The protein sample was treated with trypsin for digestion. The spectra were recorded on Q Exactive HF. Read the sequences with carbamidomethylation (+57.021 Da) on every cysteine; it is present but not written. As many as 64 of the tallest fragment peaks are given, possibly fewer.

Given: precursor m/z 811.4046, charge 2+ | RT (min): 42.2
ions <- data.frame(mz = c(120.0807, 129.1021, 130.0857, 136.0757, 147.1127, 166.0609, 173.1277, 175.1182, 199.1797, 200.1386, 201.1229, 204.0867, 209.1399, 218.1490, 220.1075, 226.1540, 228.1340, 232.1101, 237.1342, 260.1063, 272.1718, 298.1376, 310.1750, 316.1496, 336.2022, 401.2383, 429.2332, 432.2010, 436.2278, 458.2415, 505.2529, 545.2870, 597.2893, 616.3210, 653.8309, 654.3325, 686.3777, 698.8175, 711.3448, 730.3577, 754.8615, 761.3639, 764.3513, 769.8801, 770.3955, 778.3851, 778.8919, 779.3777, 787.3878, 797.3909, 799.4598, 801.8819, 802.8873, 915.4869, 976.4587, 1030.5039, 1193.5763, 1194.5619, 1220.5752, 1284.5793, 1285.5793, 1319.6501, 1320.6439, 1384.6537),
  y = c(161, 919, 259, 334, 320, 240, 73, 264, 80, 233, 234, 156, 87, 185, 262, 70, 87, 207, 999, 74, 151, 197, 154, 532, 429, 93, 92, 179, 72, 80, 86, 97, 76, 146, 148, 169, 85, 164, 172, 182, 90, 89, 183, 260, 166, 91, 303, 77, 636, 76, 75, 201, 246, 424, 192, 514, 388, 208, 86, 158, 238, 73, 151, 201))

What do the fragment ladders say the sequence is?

The precursor, m/z 811.4046 with charge state 2+, has neutral mass 1620.795 Da.

y ladder (C-terminus first), start = water + proton (19.018):
y1 175.1182: +156.1004 = R
y2 272.1718: +97.0536 = P
y3 432.2010: +160.0292 = C(+57.02)
y4 545.2870: +113.0860 = L/I
y5 616.3210: +71.0340 = A
y6 730.3577: +114.0367 = N
y7 787.3878: +57.0301 = G
y8 915.4869: +128.0991 = K
y9 1030.5039: +115.0170 = D
y10 1193.5763: +163.0724 = Y
Gap from the last y ion to MH+: 428.23 = unidentified residues

Take a proton (1.007) as the start and read the b series from the N-terminus:
b2 201.1229: +200.1156 = perhaps L/I + S, or T + V (order unknown)
b3 316.1496: +115.0267 = D
b4 429.2332: +113.0836 = L/I

Reading, N- to C-terminus: [gap 200.1156]DLYDKGNALCPR (unresolved stretches are given as masses). L = Leu or Ile.

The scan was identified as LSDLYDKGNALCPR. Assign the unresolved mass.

200.1156: LS, 200.116 by calculation
The peptide's calculated mass is 1620.793 Da.

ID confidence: 99%
Identified fragments:
- 175.1182: y1
- 272.1718: y2
- 432.2010: y3
- 545.2870: y4
- 616.3210: y5
- 730.3577: y6
- 787.3878: y7
- 915.4869: y8
- 458.2415: y8++
- 1030.5039: y9
- 1193.5763: y10
- 597.2893: y10++
- 653.8309: y11++
- 711.3448: y12++
- 754.8615: y13++
- 201.1229: b2
- 316.1496: b3
- 429.2332: b4
- 298.1376: b3-H2O
- 173.1277: a2
- 401.2383: a4
- 802.8873: prec-NH3++
- 136.0757: imm Y
- 654.3325: y11++ iso1